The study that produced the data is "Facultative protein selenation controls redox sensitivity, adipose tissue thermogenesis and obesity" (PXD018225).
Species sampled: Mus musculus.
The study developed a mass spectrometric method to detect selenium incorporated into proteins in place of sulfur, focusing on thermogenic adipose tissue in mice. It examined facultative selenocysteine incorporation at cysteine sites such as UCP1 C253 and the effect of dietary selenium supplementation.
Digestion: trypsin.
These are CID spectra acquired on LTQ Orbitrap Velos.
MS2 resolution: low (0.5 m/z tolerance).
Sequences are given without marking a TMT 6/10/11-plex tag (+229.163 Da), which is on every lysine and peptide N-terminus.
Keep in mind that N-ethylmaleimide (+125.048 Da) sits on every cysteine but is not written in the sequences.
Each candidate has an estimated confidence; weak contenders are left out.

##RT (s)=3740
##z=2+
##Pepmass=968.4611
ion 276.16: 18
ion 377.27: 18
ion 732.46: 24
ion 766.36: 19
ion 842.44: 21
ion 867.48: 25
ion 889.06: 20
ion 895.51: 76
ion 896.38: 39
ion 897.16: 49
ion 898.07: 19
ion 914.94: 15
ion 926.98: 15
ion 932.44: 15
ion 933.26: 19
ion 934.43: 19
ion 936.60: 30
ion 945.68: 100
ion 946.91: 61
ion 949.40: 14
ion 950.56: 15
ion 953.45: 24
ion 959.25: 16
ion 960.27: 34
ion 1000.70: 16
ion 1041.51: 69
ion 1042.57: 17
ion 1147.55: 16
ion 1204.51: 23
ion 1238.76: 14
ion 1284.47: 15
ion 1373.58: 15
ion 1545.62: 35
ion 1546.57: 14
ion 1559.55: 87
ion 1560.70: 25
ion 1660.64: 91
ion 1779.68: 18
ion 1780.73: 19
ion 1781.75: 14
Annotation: {"276.16": "y2", "377.27": "b1", "732.46": "b5", "867.48": "a6", "895.51": "b6", "896.38": "b6 13C", "959.25": "p-H2O^2+", "960.27": "p-NH3^2+", "1041.51": "y8", "1042.57": "y8 13C", "1204.51": "y9", "1545.62": "b11", "1546.57": "b11 13C", "1559.55": "y13", "1560.70": "y13 13C", "1660.64": "b12"}
Peptide call: FPSGNYPPCLDDTR (90%)
PTMs: only the fixed ones
Chemical formula: C83[13C]4H127N20[15N]O27S
Calculated mass: 1934.9036 Da
Precursor mass error: +2.1 ppm
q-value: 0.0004
Protein match: Glutathione S-transferase LANCL1 (Lancl1, O89112)
Residues: 256-269
Taxon: Mus musculus
Residues the ladder does not order: P2-N5, P7-D11, T13-R14